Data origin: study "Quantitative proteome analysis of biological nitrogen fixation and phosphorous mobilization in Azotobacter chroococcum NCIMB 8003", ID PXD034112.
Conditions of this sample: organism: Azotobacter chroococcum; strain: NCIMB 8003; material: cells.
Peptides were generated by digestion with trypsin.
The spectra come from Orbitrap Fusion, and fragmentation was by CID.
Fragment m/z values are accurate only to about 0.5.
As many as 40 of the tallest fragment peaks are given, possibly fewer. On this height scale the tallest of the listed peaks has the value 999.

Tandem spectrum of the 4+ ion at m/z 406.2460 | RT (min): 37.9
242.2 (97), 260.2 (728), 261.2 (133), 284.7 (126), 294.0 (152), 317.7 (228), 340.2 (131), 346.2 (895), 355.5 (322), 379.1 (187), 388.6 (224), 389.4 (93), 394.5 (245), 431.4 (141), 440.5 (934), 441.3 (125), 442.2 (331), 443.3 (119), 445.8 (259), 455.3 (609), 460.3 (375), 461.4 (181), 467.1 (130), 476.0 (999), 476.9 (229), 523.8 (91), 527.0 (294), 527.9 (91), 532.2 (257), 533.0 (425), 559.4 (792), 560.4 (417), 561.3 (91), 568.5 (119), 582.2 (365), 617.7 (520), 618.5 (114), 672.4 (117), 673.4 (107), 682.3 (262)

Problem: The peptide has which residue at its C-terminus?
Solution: Lysine, i.e. K.

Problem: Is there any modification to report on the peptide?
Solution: No, nothing to report.

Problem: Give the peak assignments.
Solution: y2 at 260.2, y4 at 460.3, y5 at 559.4, y6 at 672.4, y10++ at 527.0, b4 at 442.2, b8++ at 440.5, b9++ at 476.0, b10++ at 532.2, b10+++ at 355.5, b11++ at 582.2, b12++ at 617.7, b13++ at 682.3, b13+++ at 455.3, b4 M+1 at 443.3

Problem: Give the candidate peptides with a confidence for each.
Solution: RGIDKATHAIVAELK (almost certain, 99%)

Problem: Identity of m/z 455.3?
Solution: For m/z 455.3, the assignment is b13+++: the first 13 residues (RGIDKATHAIVAE), charge 3+.

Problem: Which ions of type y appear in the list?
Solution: y2, y4, y5, y6 and y10.

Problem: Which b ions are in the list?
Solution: b4, b8, b9, b10, b11, b12 and b13.